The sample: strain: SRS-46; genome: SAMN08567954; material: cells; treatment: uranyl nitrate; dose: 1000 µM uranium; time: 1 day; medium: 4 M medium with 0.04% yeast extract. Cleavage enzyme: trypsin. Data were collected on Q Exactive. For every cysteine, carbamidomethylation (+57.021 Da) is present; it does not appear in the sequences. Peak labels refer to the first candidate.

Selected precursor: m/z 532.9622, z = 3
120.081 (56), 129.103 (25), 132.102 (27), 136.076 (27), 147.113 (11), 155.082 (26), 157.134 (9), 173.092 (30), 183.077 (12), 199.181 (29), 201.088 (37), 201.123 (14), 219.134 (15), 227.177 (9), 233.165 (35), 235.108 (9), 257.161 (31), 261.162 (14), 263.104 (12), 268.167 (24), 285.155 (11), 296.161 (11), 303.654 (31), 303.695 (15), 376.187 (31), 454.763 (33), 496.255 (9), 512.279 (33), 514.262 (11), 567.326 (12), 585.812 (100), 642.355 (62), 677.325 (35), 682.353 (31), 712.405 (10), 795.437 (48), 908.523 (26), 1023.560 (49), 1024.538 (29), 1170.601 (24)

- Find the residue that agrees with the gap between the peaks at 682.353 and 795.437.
  Subtraction gives 113.084, which matches the residue mass of leucine or isoleucine (L/I) (113.084).

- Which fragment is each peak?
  {"147.11": "y1 +K", "567.33": "y4 +RYT", "682.35": "y5 +D", "795.44": "y6 +L", "908.52": "y7 +L", "454.76": "y7(2+)", "512.28": "y8(2+) +D", "585.81": "y9(2+) +F", "642.36": "y10(2+) +L", "201.09": "b2 +EA", "129.10": "y1-18", "183.08": "b2-18", "296.16": "b3-18", "173.09": "a2", "199.18": "IL-28 internal", "227.18": "IL internal", "233.17": "LF-28 internal", "235.11": "FD-28 internal", "261.16": "LF internal", "263.10": "FD internal", "376.19": "LFD internal", "120.08": "immonium F", "136.08": "immonium Y"}

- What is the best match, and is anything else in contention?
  {"EAILFDLLDRYTK": "high"}